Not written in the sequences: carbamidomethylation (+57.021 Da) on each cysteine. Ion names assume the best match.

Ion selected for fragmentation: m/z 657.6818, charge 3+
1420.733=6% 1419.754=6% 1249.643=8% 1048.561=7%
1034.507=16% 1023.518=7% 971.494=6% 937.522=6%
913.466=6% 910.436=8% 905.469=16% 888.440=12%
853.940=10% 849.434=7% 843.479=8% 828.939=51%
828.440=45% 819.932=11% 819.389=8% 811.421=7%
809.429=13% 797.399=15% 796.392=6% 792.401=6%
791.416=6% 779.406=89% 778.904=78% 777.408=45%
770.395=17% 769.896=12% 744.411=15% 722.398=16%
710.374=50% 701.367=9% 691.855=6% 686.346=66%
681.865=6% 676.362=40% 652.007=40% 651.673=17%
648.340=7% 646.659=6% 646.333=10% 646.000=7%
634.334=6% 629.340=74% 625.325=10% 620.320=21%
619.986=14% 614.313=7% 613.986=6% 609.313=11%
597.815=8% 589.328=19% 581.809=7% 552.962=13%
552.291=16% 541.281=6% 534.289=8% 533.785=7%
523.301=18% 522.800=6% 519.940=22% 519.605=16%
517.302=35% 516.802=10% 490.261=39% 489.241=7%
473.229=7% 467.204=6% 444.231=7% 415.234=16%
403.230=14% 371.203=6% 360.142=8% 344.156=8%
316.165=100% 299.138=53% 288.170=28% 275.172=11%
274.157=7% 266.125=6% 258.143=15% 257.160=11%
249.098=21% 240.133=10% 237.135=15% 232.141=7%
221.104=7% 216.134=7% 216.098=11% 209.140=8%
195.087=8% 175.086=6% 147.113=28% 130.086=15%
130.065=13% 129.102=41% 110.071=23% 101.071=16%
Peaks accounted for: 147.113 (y1+); 275.172 (y2+); 403.230 (y4+); 490.261 (y5+); 589.328 (y6+); 676.362 (y7+); 777.408 (y8+); 905.469 (y9+); 1034.507 (y10+); 581.809 (y11++); 1249.643 (y12+); 625.325 (y12++); 681.865 (y13++); 1419.754 (y14+); 710.374 (y14++); 778.904 (y15++); 519.605 (y15+++); 828.440 (y16++); 619.986 (y17+++); 316.165 (b2+); 415.234 (b3+); 552.291 (b4+); 609.313 (b5+); 722.398 (b6+); 809.429 (b7+); 937.522 (b8+); 533.785 (b9++); 597.815 (b10++); 648.340 (b11++); 691.855 (b12++); 129.102 (y1-H2O+); 130.086 (y1-NH3+); 257.160 (y2-H2O+); 258.143 (y2-NH3+); 473.229 (y5-NH3+); 888.440 (y9-NH3+); 444.231 (y9-H2O++); 701.367 (y14-H2O++); 769.896 (y15-H2O++); 770.395 (y15-NH3++); 819.932 (y16-NH3++); 791.416 (b7-H2O+); 1048.561 (b9-H2O+); 288.170 (a2+); 651.673 (prec-H2O+++); 652.007 (prec-NH3+++); 195.087 (internal HG); 209.140 (internal VH-CO); 216.098 (internal SGA); 216.134 (internal SK); 237.135 (internal VH); 344.156 (internal SGAQ); 101.071 (Q immonium); 110.071 (H immonium); 519.940 (y15+++ iso1); 534.289 (b9++ iso1); 620.320 (y17+++ iso1); 779.406 (y15++ iso1); 828.939 (y16++ iso1)
Peptide call: LW[Oxidation]VHGLSKEQTSVSGAQK (0.75)
Precursor neutral mass: 1970.024 Da

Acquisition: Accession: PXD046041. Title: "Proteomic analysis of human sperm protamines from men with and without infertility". The sample was obtained from Homo sapiens. Experimental condition: material: sperm; extract: acid-extracted protamines, gel bands of protamine 1 and 2. Digestion: trypsin. The instrument used was Orbitrap Fusion Lumos.